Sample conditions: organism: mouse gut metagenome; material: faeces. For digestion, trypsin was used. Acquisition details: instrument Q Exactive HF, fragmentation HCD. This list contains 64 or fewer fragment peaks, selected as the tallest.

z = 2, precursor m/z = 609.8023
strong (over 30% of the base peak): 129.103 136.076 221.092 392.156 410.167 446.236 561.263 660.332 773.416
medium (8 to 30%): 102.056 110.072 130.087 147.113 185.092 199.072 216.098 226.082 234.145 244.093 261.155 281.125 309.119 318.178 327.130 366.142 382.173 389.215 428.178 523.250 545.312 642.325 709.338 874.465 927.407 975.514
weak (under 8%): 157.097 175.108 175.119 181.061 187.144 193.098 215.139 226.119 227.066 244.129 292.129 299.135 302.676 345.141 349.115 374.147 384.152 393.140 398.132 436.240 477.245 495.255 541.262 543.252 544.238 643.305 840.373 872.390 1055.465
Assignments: 147.113 -> y1, 261.155 -> y2, 318.178 -> y3, 389.215 -> y4, 446.236 -> y5, 561.263 -> y6, 660.332 -> y7, 773.416 -> y8, 874.465 -> y9, 975.514 -> y10, 244.093 -> b2, 345.141 -> b3, 129.103 -> y1-H2O, 130.087 -> y1-NH3, 244.129 -> y2-NH3, 544.238 -> y6-NH3, 643.305 -> y7-NH3, 226.082 -> b2-H2O, 227.066 -> b2-NH3, 327.130 -> b3-H2O, 428.178 -> b4-H2O, 541.262 -> b5-H2O, 1055.465 -> b11-NH3, 102.056 -> a1, 216.098 -> a2, 187.144 -> TI-CO internal, 215.139 -> TI internal
Possible identities:
1. ENTTIVN(+0.98)GAGNK | 0.99
PTMs: deamidation on N7
Molecular formula: C49H83N15O21
Monoisotopic mass: 1217.5888 Da
Matched intensity: 58%
Backbone bonds with an ion: 10 of 11
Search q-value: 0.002
Precursor neutral mass: 1217.590 Da
Order not fixed by the main ion series: E1-N2